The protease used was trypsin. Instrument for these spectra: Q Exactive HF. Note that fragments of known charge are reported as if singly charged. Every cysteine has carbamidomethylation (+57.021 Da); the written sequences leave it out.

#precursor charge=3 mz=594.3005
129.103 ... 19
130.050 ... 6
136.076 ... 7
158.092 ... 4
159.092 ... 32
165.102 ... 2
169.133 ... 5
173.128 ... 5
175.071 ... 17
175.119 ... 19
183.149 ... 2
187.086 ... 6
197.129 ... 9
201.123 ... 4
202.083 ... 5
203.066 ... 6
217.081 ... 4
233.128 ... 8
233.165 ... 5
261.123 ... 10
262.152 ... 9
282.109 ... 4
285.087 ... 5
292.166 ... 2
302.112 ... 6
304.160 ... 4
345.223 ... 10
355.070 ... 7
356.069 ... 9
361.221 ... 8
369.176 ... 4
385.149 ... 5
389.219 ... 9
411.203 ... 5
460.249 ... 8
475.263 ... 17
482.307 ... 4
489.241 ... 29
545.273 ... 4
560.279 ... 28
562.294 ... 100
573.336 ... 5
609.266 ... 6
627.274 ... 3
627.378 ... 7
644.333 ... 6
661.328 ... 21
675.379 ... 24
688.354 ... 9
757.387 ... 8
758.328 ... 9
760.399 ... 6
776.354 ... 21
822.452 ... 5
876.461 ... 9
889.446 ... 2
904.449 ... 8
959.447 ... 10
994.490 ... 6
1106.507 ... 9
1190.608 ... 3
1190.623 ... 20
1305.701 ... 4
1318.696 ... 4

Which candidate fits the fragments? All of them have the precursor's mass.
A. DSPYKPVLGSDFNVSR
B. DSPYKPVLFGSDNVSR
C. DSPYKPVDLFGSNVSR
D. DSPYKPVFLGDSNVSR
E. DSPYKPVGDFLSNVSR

E = DSPYKPVGDFLSNVSR. Matched b and y ion counts: 9 for A, 8 for B, 9 for C, 9 for D and 13 for E.

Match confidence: confident, 99%
Annotation: immonium Y 136.08 | y1-NH3 158.09 | int PV-CO 169.13 | int LS-CO 173.13 | a2 175.07 | y1 175.12 | int PV 197.13 | int LS 201.12 | int SN 202.08 | b2 203.07 | int PY-CO 233.13 | int PY 261.12 | y2 262.15 | b3-H2O 282.11 | int YK 292.17 | y3 361.22 | int PVGD 369.18 | int PYK 389.22 | y4 475.26 | y9-NH3(2+) 489.24 | y5-NH3 545.27 | y5 562.29 | y6 675.38 | y7 822.45 | b9 959.45 | y9 994.49 | b10 1106.51 | y11 1190.62 | y12 1318.70